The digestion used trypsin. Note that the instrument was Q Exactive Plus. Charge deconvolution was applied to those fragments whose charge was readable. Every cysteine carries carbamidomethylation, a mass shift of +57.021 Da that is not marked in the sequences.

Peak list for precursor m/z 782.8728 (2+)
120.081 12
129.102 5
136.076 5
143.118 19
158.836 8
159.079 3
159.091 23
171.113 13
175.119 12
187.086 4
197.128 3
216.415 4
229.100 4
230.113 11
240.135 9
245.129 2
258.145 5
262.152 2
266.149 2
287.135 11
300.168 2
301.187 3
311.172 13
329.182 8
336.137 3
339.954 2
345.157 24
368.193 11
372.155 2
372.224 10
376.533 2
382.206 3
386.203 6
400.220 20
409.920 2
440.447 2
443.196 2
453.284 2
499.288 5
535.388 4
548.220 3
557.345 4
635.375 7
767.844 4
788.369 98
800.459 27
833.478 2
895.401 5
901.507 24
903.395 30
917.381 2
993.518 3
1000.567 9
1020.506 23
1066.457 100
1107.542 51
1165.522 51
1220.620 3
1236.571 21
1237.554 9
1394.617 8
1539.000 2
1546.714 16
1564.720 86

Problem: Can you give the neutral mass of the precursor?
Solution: The value is 1563.731 Da, the product of (m/z − 1.00728) and 2.

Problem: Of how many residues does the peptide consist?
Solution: It has 14 residues.

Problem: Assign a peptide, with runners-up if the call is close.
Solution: GISAAVYDPQSWDR, probability 99%

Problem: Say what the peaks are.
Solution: 1066.457 is y8, 788.369 is y6, 1165.522 is y9, 903.395 is y7, 159.091 is imm W, 1236.571 is y10, 400.220 is b5, 143.118 is a2, 171.113 is b2, 311.172 is b4-18, 175.119 is y1, 230.113 is int SAA, 372.224 is a5, 240.135 is b3-18, 329.182 is b4, 136.076 is imm Y, 499.288 is b6, 258.145 is b3, 301.187 is a4, 382.206 is b5-18, 443.196 is y7-18^2